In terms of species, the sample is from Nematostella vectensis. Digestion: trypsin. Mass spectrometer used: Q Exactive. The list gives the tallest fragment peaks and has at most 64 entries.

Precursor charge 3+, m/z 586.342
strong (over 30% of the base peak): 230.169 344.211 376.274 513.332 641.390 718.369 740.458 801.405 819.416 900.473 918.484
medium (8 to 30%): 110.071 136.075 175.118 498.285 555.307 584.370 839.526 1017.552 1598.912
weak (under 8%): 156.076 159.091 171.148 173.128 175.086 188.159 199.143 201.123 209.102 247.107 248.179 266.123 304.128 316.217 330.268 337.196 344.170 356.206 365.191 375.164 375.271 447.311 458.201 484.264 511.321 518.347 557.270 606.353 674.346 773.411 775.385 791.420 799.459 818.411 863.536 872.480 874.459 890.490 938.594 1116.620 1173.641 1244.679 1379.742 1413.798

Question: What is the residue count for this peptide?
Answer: The peptide is 13 residues long.

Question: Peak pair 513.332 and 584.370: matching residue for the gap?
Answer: The spacing comes out at 71.038. That corresponds to alanine (A), residue mass 71.037.

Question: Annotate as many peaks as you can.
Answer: 376.274 [y1 +K(tmt)], 513.332 [y2 +H], 584.370 [y3 +A], 641.390 [y4 +G], 740.458 [y5 +V], 839.526 [y6 +V], 938.594 [y7 +V], 1413.798 [y12], 344.211 [b1 +(tmt)-N], 498.285 [b3 +PG], 555.307 [b4 +G], 718.369 [b5 +Y], 819.416 [b6 +T], 918.484 [b7 +V], 1017.552 [b8 +V], 1116.620 [b9 +V], 1173.641 [b10 +G], 1244.679 [b11 +A], 511.321 [y8-H2O++], 801.405 [b6-H2O], 900.473 [b7-H2O], 316.217 [a1], 791.420 [a6], 890.490 [a7], 171.148 [int VV-CO], 173.128 [int TV-CO], 199.143 [int VV], 201.123 [int TV], 209.102 [int AH], 266.123 [int GAH], 365.191 [int VGAH], 375.164 [int PGGY], 110.071 [immonium H], 136.075 [immonium Y], 230.169 [whole tag]

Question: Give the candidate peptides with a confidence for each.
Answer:
- (tmt)-NPGGYTVVVGAHK(tmt) (confidence 0.99)

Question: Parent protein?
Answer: Peptidase S1 domain-containing protein (NEMVEDRAFT_v1g25219, A7RW61), residues 51 to 63.

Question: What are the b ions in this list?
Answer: b1, b3, b4, b5, b6, b7, b8, b9, b10 and b11.

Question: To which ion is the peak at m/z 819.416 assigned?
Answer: m/z 819.416 corresponds to b6, i.e. the first 6 residues (NPGGYT), charge 1+.

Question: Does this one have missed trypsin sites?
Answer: No site was missed.